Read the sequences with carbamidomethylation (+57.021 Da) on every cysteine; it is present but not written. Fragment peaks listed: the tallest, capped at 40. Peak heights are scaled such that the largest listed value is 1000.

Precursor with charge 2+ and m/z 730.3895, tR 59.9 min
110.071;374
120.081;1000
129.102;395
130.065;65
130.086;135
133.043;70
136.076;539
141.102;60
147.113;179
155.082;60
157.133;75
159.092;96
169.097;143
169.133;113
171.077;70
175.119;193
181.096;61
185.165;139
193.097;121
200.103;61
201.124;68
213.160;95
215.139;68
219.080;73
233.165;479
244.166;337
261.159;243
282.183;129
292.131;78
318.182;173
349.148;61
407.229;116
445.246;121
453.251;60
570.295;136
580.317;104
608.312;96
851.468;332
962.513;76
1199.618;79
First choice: LFGYQPAIYYPK
Certainty: high
Modified residues: none
Formula: C74H102N14O17
Calculated monoisotopic mass: 1458.7547 Da
Intensity explained: 70%
Bonds covered: 7 of 11
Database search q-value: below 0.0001
Precursor neutral mass: 1458.764 Da
Order not fixed by the main ion series: L1-F2, Y4-Q5, P6-I8
Peak labels: 147.113 y(1), 244.166 y(2), 407.229 y(3), 570.295 y(4), 851.468 y(7), 1199.618 y(10), 261.159 b(2), 318.182 b(3), 129.102 y(1)-H2O, 130.086 y(1)-NH3, 233.165 a(2), 141.102 int PA-CO, 169.097 int PA, 282.183 int PAI, 292.131 int YQ, 349.148 int GYQ, 445.246 int PAIY, 608.312 int PAIYY, 120.081 F immonium, 136.076 Y immonium

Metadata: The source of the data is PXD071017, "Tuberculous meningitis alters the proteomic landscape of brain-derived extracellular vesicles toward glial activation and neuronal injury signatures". Sample organism: Oryctolagus cuniculus. Brain-derived extracellular vesicles were isolated from young rabbits with tuberculous meningitis (Mycobacterium tuberculosis infection) and from age-matched uninfected controls. Label-free proteomics compared the EV protein content between infected and uninfected animals, with 5 animals per group. Conditions of this sample: material: brain-derived extracellular vesicles. The protease here was trypsin. Data acquired on Orbitrap Exploris 240.